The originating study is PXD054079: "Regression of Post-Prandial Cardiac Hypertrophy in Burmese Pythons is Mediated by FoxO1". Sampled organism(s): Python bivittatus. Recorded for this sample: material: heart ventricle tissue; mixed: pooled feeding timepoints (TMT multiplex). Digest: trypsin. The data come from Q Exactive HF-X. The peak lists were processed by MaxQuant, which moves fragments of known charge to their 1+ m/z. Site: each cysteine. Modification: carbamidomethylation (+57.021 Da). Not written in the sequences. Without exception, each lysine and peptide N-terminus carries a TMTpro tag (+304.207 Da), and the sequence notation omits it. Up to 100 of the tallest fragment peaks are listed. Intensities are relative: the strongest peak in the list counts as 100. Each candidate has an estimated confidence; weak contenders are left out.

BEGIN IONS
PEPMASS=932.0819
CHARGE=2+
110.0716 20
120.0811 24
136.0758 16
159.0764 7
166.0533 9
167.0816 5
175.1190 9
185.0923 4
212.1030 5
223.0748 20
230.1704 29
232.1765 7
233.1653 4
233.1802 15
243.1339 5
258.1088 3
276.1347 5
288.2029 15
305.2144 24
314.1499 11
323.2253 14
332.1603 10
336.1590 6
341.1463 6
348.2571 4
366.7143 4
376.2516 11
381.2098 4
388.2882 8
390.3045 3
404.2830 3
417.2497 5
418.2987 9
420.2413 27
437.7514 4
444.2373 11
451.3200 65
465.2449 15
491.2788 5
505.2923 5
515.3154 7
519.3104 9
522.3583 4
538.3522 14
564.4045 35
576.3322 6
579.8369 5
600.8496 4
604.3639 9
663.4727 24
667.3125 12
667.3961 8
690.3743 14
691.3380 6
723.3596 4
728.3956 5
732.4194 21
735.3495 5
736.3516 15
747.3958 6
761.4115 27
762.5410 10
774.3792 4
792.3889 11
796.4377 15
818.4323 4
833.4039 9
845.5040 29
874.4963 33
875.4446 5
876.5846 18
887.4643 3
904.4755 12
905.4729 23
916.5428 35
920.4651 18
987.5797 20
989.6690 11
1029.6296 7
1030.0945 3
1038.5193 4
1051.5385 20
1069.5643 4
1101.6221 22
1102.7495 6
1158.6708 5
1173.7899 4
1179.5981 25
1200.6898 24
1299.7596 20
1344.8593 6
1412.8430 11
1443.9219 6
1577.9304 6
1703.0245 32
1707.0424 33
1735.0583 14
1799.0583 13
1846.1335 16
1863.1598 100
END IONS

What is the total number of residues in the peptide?
Length: 12 residues.

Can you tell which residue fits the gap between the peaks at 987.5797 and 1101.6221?
The observed gap, 114.0424, agrees with the residue mass of asparagine (N), 114.0429.

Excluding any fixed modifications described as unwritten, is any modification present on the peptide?
No, none to report.

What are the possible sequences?
DVGNALLNVVLK
ID confidence: near certain, 99%

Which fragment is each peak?
ion	m/z
cleaved tag	305.2144
b1	420.2413
y1	451.3200
b2	519.3104
y2	564.4045
b3	576.3322
y3	663.4727
b4	690.3743
b5	761.4115
y4	762.5410
b6	874.4963
y5	876.5846
b7	987.5797
y6	989.6690
b8	1101.6221
y7	1102.7495
y8	1173.7899
b9	1200.6898
b10	1299.7596
y10	1344.8593
b11	1412.8430
y11	1443.9219
precursor	1863.1598

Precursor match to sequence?
The expected m/z is 932.0816, making the error +0.3 ppm.

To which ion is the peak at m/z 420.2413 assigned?
m/z 420.2413 is labelled b1, which refers to the first residue (D), charge 1+.

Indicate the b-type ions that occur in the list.
b1, b2, b3, b4, b5, b6, b7, b8, b9, b10 and b11.

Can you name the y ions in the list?
y1, y2, y3, y4, y5, y6, y7, y8, y10 and y11.